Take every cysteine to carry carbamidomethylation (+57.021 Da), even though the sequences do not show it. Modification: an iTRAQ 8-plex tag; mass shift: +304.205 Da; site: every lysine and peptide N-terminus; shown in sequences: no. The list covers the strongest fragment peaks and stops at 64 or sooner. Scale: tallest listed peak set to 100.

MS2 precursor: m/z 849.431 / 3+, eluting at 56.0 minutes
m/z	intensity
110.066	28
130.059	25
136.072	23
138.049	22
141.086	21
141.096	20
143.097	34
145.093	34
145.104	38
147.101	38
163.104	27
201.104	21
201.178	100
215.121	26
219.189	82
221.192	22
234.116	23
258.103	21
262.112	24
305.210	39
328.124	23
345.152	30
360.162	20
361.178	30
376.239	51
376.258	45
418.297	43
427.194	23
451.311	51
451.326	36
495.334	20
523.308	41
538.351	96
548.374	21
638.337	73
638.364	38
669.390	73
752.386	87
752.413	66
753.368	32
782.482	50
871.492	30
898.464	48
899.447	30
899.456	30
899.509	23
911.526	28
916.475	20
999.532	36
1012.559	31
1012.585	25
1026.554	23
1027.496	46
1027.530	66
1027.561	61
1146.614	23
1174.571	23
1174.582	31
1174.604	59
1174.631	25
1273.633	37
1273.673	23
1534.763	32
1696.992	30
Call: AFDNFQFVNFTEIMSK, very high
Modifications: only the fixed ones
Molecular formula: C104[13C]14H176N26[15N]2O32S
Bonds covered: 12 of 15
Ions assigned: y2 = 538.351, b4 = 752.386, y3 = 669.390, b3 = 638.337, b6 = 1027.530, y1 = 451.311, y4 = 782.482, whole tag = 305.210, b8 = 1273.633, b10 = 1534.763, b7 = 1174.582, y6 = 1012.559, b5 = 899.456, y5 = 911.526, y8 = 1273.673

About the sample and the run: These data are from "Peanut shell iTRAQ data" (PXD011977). Species: Arachis hypogaea. Conditions of this sample: run type: fraction series; material: shell; extract: high-pH reversed-phase peptide fraction; itraq channels: mixed treatment conditions. The proteins were cleaved with trypsin. MS used: TripleTOF 5600.